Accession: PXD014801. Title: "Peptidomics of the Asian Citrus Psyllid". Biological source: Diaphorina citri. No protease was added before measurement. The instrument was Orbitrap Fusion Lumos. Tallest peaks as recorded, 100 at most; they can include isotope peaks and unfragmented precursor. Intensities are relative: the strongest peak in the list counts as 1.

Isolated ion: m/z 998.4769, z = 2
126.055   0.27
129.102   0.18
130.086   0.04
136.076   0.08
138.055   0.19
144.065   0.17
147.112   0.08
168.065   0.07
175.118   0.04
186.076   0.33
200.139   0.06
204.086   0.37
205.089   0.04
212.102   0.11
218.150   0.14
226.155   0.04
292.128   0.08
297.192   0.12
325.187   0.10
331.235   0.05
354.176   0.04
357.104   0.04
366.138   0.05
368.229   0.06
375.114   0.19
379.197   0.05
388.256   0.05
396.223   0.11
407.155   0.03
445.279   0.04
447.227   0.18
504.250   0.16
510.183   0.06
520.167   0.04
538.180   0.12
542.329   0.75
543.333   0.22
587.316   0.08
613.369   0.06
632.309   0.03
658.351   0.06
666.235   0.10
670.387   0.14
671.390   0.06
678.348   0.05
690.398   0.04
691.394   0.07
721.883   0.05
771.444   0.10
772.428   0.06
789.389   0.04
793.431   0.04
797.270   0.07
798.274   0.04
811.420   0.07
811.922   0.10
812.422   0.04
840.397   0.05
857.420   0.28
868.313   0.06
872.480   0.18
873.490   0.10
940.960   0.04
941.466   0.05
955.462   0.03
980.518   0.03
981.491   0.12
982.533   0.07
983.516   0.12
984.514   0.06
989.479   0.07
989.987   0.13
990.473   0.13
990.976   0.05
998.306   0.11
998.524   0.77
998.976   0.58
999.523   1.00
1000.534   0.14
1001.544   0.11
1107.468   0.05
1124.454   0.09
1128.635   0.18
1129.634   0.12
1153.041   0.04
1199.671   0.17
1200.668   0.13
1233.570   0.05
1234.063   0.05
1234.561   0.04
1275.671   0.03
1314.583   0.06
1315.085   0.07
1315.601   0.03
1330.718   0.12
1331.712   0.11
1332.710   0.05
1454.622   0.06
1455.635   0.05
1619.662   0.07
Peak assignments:
129.102,y1-H2O
130.086,y1-NH3
136.076,imm. Y
147.112,y1
200.139,y2-H2O
212.102,internal PGG
218.150,y2
292.128,internal YQ
325.187,internal PGGL
331.235,y3
357.104,b4-H2O
375.114,b4
388.256,y4
396.223,internal PGGLA
407.155,internal DYQ
445.279,y5
510.183,a5
520.167,b5-H2O
538.180,b5
542.329,y6
543.333,y6 13C
613.369,y7
666.235,b6
670.387,y8
671.390,y8 13C
771.444,y9
797.270,b7
798.274,b7 13C
811.420,y16²⁺
811.922,y16²⁺ 13C
812.422,y16²⁺ 13C2
868.313,b8
872.480,y10
873.490,y10 13C
940.960,y19²⁺
941.466,y19²⁺ 13C
982.533,y11-H2O
983.516,y11-NH3
984.514,y11-NH3 13C
989.479,precursor-H2O²⁺
989.987,precursor-H2O²⁺ 13C
1124.454,b10
1128.635,y12
1129.634,y12 13C
1199.671,y13
1200.668,y13 13C
1330.718,y14
1331.712,y14 13C
1332.710,y14 13C2
1454.622,b14
1455.635,b14 13C
Peptide call: DSGDYQMAKQTTGAPGGLAK
Estimated confidence: 99%
Mods: none; Chemical formula: C83H134N24O31S; Calculated mass: 1994.9368 Da; Bond coverage: 16 of 19; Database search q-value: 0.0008; Source protein: Alpha-endosulfine (LOC103520391, A0A1S3DKE3); Protein positions: 72-91; Species: Diaphorina citri; Neutral mass: 1994.939 Da; Order not shown by the fragments: S2-D4, K9-Q10